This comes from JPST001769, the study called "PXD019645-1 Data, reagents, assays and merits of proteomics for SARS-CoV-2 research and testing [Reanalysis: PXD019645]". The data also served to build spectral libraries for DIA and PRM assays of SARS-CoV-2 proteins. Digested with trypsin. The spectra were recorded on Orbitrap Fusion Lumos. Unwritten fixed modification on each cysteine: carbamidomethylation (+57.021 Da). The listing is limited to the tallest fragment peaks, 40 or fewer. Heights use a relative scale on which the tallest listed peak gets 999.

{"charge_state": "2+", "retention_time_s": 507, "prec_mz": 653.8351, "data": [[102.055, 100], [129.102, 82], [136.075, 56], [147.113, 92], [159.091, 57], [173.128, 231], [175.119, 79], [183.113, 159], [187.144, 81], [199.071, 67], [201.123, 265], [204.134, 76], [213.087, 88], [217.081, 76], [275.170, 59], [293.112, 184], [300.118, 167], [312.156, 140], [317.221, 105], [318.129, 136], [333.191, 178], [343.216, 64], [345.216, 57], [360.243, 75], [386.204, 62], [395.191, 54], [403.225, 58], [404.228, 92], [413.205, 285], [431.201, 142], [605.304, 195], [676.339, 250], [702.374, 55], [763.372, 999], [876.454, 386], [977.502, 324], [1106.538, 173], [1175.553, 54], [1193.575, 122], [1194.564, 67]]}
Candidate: LSETISASNAWK, probability 0.99
Modifications: none
Chemical formula: C57H91N15O20
Mass error: -0.6 ppm
Share of listed intensity explained: 76%
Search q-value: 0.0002
Neutral mass: 1305.656 Da
Order not shown by the fragments: S8-N9
Matched peaks: {"102.055": "imm. E", "129.102": "y1-18", "147.113": "y1", "159.091": "imm. W", "173.128": "a2", "183.113": "b2-18", "199.071": "int. SE-18", "201.123": "b2", "217.081": "int. SE", "300.118": "int. SET-18", "312.156": "b3-18", "318.129": "int. SET", "333.191": "y2", "404.228": "y3", "413.205": "b4-18", "605.304": "y5", "676.339": "y6", "763.372": "y7", "876.454": "y8", "977.502": "y9", "1106.538": "y10", "1193.575": "y11"}